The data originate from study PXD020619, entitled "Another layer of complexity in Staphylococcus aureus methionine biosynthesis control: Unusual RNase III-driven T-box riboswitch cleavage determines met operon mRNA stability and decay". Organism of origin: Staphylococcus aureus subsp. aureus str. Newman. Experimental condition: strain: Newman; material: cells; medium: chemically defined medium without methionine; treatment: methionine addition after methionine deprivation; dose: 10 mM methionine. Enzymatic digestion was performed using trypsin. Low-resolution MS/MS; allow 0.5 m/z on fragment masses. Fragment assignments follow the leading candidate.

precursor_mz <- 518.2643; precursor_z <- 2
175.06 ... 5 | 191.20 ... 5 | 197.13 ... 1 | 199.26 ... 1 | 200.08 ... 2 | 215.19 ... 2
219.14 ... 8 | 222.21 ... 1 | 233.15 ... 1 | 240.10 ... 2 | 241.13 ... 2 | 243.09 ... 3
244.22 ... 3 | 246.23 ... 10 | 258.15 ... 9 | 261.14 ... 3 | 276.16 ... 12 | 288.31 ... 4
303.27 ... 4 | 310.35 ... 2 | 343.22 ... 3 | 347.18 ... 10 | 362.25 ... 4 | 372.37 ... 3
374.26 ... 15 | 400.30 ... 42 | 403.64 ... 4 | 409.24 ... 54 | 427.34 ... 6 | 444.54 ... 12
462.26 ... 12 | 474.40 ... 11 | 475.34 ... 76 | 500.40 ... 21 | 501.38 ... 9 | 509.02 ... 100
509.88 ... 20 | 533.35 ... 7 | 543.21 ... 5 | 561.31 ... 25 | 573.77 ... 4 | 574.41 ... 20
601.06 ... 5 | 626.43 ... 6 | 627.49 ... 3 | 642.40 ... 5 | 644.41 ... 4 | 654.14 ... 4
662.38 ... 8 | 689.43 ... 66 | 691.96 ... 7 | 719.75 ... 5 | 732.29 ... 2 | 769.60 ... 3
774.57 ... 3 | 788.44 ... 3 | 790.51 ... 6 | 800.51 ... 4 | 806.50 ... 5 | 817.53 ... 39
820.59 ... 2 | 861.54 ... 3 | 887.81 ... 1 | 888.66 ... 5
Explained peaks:
| m/z | ion |
|---|---|
| 175.06 | y1 +R |
| 246.23 | y2 +A |
| 374.26 | y3 +Q |
| 475.34 | y4 +T |
| 574.41 | y5 +V |
| 689.43 | y6 +D |
| 817.53 | y7 +Q |
| 409.24 | y7 2+ |
| 888.66 | y8 +A |
| 219.14 | b2 +FA |
| 347.18 | b3 +Q |
| 462.26 | b4 +D |
| 561.31 | b5 +V |
| 662.38 | b6 +T |
| 790.51 | b7 +Q |
| 861.54 | b8 +A |
| 800.51 | y7-NH3 |
| 400.30 | y7-H2O 2+ |
| 644.41 | b6-H2O |
| 191.20 | a2 |
| 533.35 | a5 |
| 509.02 | precursor-H2O 2+ |
Top candidate: FAQDVTQAR
Assignment confidence: 99%
Competing matches: none
Modified residues: none
Formula: C44H70N14O15
Calculated monoisotopic mass: 1034.5145 Da
Backbone bonds with an ion: 8 of 8
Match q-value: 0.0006
Measured neutral mass: 1034.514 Da
Stretches of unproven order: none